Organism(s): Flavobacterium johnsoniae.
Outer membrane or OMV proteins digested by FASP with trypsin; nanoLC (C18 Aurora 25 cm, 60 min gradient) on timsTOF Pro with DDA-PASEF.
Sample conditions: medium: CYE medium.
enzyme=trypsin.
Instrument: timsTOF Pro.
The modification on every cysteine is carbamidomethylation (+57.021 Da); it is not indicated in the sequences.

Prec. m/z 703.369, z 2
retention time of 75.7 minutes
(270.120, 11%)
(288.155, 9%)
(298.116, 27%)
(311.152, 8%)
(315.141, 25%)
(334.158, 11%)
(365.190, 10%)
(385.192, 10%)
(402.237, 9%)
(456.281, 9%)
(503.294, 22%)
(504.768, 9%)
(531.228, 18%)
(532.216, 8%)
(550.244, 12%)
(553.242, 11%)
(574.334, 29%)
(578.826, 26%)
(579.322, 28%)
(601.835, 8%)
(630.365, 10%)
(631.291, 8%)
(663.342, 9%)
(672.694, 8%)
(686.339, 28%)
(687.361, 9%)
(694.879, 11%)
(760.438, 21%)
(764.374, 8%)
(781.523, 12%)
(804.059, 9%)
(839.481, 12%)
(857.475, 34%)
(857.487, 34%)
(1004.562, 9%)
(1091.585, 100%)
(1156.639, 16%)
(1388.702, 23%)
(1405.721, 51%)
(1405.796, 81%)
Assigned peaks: 503.294 -> y(4) | 574.334 -> y(5) +A | 760.438 -> y(7) +SV | 857.487 -> y(8) +P | 1004.562 -> y(9) +F | 1091.585 -> y(10) +S | 315.141 -> b(2) +WQ | 839.481 -> y(8)-H2O | 298.116 -> b(2)-NH3 | 531.228 -> b(4)-H2O | 532.216 -> b(4)-NH3 | 1405.721 -> prec
Match: WQSFPSVALGWK - 0.99
Theoretical neutral mass: 1404.7190 Da
Intensity explained: 45%
Observed mass: 1404.723 Da
Order not shown by the fragments: W1-Q2, S6-V7, L9-K12